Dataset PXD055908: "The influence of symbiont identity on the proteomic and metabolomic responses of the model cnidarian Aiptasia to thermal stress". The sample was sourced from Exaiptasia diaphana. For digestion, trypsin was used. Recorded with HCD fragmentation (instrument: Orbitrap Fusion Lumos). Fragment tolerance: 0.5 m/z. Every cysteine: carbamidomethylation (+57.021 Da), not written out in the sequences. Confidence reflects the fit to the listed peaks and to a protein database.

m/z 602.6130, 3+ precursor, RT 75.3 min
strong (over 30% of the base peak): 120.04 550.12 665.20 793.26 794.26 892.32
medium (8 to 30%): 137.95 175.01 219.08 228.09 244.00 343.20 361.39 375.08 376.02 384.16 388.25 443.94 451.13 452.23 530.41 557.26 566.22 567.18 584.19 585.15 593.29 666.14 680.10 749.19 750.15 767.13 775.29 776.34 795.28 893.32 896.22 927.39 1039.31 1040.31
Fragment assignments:
175.01  y1
451.13  y3
550.12  y4
665.20  y5
793.26  y6
892.32  y7
1039.31  y8
219.08  b2
566.22  b5
680.10  b6
767.13  b7
384.16  b7++
775.29  y6-H2O
776.34  y6-NH3
749.19  b7-H2O
375.08  b7-H2O++
896.22  b8-H2O
120.04  F immonium
452.23  y3 isotope
666.14  y5 isotope
893.32  y7 isotope
1040.31  y8 isotope
Top hit: AM(+15.99)SIM(+15.99)NSFVQDVFER
Match confidence: 99%
Molecular formula: C77H120N20O26S2
Theoretical neutral mass: 1804.8124 Da
Explained intensity: 72%
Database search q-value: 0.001
Observed mass: 1804.817 Da